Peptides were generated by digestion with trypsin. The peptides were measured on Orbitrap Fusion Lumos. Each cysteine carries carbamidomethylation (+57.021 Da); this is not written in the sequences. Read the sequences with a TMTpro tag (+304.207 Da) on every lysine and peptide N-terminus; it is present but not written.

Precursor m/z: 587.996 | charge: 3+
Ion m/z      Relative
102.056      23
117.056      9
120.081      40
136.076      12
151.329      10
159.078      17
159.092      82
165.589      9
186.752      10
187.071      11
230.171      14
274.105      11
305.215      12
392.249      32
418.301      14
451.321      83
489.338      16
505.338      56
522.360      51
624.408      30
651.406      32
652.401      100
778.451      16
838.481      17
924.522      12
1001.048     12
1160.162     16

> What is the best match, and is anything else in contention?
SLFWSGEEAK
Est. probability: 99%

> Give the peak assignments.
y1 451.32; y2 522.36; y3 651.41; b1 392.25; b2 505.34; b3 652.40; b4 838.48; a3 624.41; internal GE-CO 159.08; internal GE 187.07; internal SGE 274.11; immonium E 102.06; immonium F 120.08; immonium W 159.09; intact tag 305.22

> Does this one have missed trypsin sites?
Missed cleavages: none.

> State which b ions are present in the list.
b1, b2, b3 and b4.

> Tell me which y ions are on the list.
y1, y2 and y3.